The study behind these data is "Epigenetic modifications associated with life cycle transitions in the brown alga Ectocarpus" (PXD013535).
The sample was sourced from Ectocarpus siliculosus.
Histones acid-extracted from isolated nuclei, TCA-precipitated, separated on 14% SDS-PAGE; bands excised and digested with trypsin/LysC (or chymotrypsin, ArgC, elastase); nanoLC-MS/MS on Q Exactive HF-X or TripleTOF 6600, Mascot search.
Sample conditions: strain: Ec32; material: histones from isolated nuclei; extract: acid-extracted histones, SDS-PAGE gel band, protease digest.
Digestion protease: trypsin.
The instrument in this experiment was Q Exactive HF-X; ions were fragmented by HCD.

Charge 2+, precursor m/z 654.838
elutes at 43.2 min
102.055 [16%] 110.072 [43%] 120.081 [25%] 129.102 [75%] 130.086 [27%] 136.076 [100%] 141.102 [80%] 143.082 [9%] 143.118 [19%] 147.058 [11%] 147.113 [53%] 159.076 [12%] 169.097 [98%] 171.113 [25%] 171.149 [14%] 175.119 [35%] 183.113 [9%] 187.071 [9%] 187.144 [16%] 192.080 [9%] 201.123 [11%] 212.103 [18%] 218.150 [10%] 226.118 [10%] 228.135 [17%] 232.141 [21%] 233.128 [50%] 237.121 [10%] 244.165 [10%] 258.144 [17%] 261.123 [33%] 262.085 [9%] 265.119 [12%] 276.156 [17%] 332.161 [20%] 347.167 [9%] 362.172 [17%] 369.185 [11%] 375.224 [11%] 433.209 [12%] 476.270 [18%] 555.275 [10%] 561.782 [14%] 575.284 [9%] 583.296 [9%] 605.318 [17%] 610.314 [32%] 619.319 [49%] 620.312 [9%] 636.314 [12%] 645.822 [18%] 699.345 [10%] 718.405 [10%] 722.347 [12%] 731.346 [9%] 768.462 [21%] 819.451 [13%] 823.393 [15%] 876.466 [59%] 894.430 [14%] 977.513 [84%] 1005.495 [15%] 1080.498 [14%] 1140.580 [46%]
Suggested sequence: APYTGTIETVEK
Match probability: 0.99
Not ruled out: none
Modifications: none
Cleavages seen: 11 of 11
Protein's organism: Ectocarpus siliculosus
Neutral mass: 1307.661 Da
Residues whose order the peaks leave open: none
Peak identities: 136.076 -> Y immonium, 169.097 -> b2, 977.513 -> y9, 141.102 -> a2, 129.102 -> y1-H2O, 876.466 -> y8, 147.113 -> y1, 233.128 -> internal PY-CO, 619.319 -> y11++, 1140.580 -> y10, 261.123 -> internal PY, 610.314 -> y11-H2O++, 130.086 -> y1-NH3, 332.161 -> b3, 476.270 -> y4, 362.172 -> internal PYT, 605.318 -> y5, 276.156 -> y2, 258.144 -> y2-H2O, 102.055 -> E immonium, 561.782 -> y10-H2O++, 819.451 -> y7, 159.076 -> internal TG, 265.119 -> internal YT, 433.209 -> b4, 201.123 -> internal TV, 375.224 -> y3, 718.405 -> y6, 237.121 -> internal YT-CO, 183.113 -> internal TV-H2O